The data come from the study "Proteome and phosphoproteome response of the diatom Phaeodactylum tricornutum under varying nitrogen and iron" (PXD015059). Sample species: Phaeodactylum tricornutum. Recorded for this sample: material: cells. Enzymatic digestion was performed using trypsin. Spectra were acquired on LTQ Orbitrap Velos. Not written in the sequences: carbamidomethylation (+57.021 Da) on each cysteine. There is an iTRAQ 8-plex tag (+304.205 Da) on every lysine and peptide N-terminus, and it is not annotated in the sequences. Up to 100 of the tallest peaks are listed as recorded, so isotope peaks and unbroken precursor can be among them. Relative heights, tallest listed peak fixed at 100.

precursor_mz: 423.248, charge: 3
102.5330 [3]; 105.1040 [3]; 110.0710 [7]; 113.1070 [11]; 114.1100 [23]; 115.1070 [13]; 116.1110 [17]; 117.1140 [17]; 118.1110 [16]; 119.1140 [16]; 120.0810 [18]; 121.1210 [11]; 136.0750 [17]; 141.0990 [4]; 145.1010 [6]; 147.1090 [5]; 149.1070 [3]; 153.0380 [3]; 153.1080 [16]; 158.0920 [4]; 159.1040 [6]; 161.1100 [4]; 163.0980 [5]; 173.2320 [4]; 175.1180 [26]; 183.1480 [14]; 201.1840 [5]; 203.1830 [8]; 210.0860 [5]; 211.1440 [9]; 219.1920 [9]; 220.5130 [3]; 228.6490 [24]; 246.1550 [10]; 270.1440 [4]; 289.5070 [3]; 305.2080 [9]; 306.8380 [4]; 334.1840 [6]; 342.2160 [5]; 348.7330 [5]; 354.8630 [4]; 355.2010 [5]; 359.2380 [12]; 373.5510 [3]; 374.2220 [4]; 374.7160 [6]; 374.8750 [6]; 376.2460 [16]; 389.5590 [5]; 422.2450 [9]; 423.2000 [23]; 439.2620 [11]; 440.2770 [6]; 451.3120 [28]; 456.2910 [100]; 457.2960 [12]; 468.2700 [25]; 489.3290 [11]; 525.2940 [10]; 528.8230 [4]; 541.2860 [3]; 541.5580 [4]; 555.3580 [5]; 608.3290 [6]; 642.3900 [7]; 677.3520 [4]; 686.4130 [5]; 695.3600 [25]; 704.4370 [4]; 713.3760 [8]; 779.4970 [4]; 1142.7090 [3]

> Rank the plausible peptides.
YGTSVPLAR [99%]

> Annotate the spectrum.
reporter ion 113.1070, reporter ion 114.1100, reporter ion 115.1070, reporter ion 116.1110, reporter ion 117.1140, reporter ion 118.1110, reporter ion 119.1140, reporter ion 121.1210, Y immonium 136.0750, y1-NH3 158.0920, y1 175.1180, int PL-CO 183.1480, int PL 211.1440, y4++ 228.6490, y2 246.1550, y3 359.2380, y4-NH3 439.2620, a1 440.2770, y4 456.2910, y4 isotope 457.2960, b1 468.2700, b2 525.2940, y5 555.3580, b3-H2O 608.3290, y6 642.3900, b4-H2O 695.3600, b4 713.3760

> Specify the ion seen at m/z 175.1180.
m/z 175.1180: y1, the last residue (R), charge 1+.

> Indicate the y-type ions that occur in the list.
y1, y2, y3, y4, y5 and y6.

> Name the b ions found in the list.
b1, b2 and b4.

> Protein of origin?
Nitrate reductase (Q5EZ46), residues 259 to 267.